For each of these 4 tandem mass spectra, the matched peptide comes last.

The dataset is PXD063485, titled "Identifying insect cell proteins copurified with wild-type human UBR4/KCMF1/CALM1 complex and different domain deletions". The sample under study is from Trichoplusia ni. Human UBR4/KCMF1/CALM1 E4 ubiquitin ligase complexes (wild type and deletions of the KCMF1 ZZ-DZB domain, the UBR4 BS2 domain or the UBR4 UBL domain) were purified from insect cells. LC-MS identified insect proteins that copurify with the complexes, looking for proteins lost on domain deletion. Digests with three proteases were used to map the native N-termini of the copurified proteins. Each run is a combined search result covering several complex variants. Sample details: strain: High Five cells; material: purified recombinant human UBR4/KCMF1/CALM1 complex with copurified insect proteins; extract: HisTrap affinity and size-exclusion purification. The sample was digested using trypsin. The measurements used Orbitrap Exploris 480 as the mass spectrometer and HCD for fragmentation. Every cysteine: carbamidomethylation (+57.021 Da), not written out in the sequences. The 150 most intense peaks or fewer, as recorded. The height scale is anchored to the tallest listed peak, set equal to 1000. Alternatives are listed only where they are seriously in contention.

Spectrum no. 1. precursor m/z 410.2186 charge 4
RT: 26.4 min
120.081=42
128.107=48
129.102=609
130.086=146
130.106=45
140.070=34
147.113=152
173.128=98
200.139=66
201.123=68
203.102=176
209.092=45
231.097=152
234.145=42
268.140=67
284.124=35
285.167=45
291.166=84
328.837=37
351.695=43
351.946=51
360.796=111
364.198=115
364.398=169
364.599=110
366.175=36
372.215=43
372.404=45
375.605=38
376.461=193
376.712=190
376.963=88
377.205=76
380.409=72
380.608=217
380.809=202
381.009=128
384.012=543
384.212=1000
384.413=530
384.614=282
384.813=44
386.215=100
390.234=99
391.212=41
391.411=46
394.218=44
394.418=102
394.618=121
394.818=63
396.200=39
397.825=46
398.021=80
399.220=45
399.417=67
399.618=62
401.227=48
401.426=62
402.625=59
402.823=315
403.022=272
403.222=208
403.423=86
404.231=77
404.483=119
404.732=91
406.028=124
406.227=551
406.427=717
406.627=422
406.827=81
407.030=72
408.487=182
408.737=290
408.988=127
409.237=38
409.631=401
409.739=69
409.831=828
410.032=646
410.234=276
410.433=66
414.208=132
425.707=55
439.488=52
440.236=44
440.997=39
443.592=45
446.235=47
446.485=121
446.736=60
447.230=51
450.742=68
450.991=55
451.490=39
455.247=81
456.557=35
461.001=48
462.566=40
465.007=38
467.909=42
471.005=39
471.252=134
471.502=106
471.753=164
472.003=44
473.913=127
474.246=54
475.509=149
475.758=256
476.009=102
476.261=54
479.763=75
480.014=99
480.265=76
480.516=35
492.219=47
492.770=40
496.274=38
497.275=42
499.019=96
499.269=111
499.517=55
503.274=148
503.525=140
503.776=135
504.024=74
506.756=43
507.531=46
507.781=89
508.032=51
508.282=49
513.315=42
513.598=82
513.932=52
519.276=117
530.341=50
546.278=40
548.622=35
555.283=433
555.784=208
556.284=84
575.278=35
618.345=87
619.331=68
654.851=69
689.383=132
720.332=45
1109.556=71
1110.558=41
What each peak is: y1 = 147.113 | y2 = 234.145 | y3 = 291.166 | y4 = 390.234 | y5 = 519.276 | y6 = 618.345 | y7 = 689.383 | y10++ = 506.756 | y11 = 1109.556 | y11++ = 555.283 | y12++ = 619.331 | y13++ = 654.851 | y15+++ = 513.598 | b2 = 201.123 | y1-H2O = 129.102 | y1-NH3 = 130.086 | y11-H2O++ = 546.278 | a2 = 173.128 | y1-H2O isotope = 130.106 | y15+++ isotope = 513.932 | y11++ isotope = 555.784 | y11++ 2nd isotope = 556.284 | y11 isotope = 1110.558
Top hit: VTEAKPGEHAVEVGSK
P(correct): 0.90
Mods: none
Intensity explained: 15%
Observed mass: 1636.845 Da

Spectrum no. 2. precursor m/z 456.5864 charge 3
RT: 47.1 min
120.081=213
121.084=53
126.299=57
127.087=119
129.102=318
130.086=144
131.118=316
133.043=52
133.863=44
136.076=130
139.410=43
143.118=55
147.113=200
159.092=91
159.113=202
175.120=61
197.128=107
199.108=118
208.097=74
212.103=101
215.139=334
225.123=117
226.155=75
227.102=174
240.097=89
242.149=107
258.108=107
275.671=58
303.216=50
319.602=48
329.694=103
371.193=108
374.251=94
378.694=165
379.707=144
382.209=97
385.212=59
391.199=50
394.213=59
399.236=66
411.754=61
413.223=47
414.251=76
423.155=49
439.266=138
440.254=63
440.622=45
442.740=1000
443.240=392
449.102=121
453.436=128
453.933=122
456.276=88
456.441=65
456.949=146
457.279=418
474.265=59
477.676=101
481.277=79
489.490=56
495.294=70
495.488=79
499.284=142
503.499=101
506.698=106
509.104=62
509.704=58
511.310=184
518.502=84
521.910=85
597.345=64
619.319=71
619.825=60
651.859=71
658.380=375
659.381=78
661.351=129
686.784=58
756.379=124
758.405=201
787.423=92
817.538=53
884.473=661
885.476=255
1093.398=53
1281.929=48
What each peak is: y1 = 147.113 | y2 = 303.216 | y3 = 374.251 | y4 = 511.310 | y5 = 658.380 | y5++ = 329.694 | y6 = 787.423 | y6++ = 394.213 | y7 = 884.473 | y7++ = 442.740 | y8++ = 499.284 | b2 = 242.149 | b3 = 371.193 | y1-H2O = 129.102 | y1-NH3 = 130.086 | y6-H2O++ = 385.212 | y10-NH3++ = 619.319 | b2-NH3 = 225.123 | imm F = 120.081 | imm F isotope = 121.084 | y7++ isotope = 443.240 | y10-NH3++ isotope = 619.825 | y5 isotope = 659.381 | y7 isotope = 885.476
Top hit: LQEIPEFHARK
P(correct): 0.99
Mods: none
Intensity explained: 44%
Observed mass: 1366.737 Da

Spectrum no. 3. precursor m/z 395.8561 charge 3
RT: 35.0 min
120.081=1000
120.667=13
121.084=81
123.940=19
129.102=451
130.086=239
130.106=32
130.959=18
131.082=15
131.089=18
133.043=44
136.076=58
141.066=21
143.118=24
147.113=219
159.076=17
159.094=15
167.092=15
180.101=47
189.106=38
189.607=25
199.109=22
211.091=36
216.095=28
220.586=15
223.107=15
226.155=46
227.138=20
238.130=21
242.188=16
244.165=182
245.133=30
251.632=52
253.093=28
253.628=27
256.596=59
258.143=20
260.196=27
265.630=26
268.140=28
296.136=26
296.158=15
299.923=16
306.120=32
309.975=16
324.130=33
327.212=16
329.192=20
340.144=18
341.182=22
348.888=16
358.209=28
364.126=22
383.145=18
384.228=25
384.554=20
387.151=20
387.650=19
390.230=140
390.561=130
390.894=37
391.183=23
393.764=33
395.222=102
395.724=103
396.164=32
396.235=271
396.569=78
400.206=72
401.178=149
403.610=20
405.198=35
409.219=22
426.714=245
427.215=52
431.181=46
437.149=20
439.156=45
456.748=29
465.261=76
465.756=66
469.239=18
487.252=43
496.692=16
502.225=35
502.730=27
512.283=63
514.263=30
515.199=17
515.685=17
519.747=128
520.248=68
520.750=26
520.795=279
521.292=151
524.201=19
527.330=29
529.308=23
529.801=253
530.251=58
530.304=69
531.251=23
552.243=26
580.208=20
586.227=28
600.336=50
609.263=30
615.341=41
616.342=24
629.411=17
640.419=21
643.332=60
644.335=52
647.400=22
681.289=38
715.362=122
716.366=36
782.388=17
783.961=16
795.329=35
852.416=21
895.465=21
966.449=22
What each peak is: y1 = 147.113 | y2 = 244.165 | y3 = 358.209 | y4 = 487.252 | y5 = 600.336 | y6 = 715.362 | y7 = 852.416 | y7++ = 426.714 | y9++ = 519.747 | b5 = 586.227 | y1-H2O = 129.102 | y1-NH3 = 130.086 | y2-H2O = 226.155 | y2-NH3 = 227.138 | y3-NH3 = 341.182 | y4-H2O = 469.239 | internal HD = 253.093 | internal GEH-H2O = 306.120 | internal GEH = 324.130 | internal GEHD = 439.156 | imm F = 120.081 | imm F isotope = 121.084 | y1-H2O isotope = 130.106 | y7++ isotope = 427.215 | y9++ isotope = 520.248 | y9++ 2nd isotope = 520.750 | y6 isotope = 716.366
Top hit: FGEHDIENPK
P(correct): 0.99
Mods: none
Intensity explained: 44%
Observed mass: 1184.546 Da

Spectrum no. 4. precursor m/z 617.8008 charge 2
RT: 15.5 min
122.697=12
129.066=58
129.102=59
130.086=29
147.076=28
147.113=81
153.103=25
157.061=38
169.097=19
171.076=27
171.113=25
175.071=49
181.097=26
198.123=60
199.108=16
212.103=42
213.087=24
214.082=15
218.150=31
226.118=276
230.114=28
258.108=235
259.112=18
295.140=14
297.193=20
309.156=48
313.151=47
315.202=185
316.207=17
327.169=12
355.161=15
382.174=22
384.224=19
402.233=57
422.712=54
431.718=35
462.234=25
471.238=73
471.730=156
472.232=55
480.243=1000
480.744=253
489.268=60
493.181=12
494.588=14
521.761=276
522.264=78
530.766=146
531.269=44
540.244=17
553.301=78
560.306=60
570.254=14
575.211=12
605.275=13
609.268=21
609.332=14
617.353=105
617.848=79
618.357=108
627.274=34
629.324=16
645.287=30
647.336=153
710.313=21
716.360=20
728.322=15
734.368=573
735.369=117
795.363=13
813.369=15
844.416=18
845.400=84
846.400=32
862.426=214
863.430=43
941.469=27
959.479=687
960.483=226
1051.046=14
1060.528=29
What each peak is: y1 = 147.113 | y2 = 218.150 | y3 = 315.202 | y4 = 402.233 | y5 = 489.268 | y6 = 560.306 | y7 = 647.336 | y8 = 734.368 | y9 = 862.426 | y9++ = 431.718 | y10 = 959.479 | y10++ = 480.243 | y11 = 1060.528 | y11++ = 530.766 | b2 = 175.071 | y1-H2O = 129.102 | y1-NH3 = 130.086 | y3-H2O = 297.193 | y4-H2O = 384.224 | y7-H2O = 629.324 | y8-H2O = 716.360 | y9-H2O = 844.416 | y9-NH3 = 845.400 | y9-H2O++ = 422.712 | y10-H2O = 941.469 | y10-H2O++ = 471.238 | y10-NH3++ = 471.730 | y11-H2O++ = 521.761 | b2-H2O = 157.061 | b3-H2O = 258.108 | b4-H2O = 355.161 | b6-H2O = 570.254 | b8-H2O = 728.322 | a2 = 147.076 | internal PA = 169.097 | internal TP-CO = 171.113 | internal TP-H2O = 181.097 | internal PQ-CO = 198.123 | internal TP = 199.108 | internal PQ = 226.118 | internal PQS-H2O = 295.140 | internal PQS = 313.151 | b3-H2O isotope = 259.112 | y3 isotope = 316.207 | y10-NH3++ isotope = 472.232 | y10++ isotope = 480.744 | y11-H2O++ isotope = 522.264 | y11++ isotope = 531.269 | y8 isotope = 735.369 | y9-NH3 isotope = 846.400 | y9 isotope = 863.430 | y10 isotope = 960.483
Top hit: SSTPQSSASSPAK
P(correct): 0.99
Mods: none
Intensity explained: 86%
Observed mass: 1233.587 Da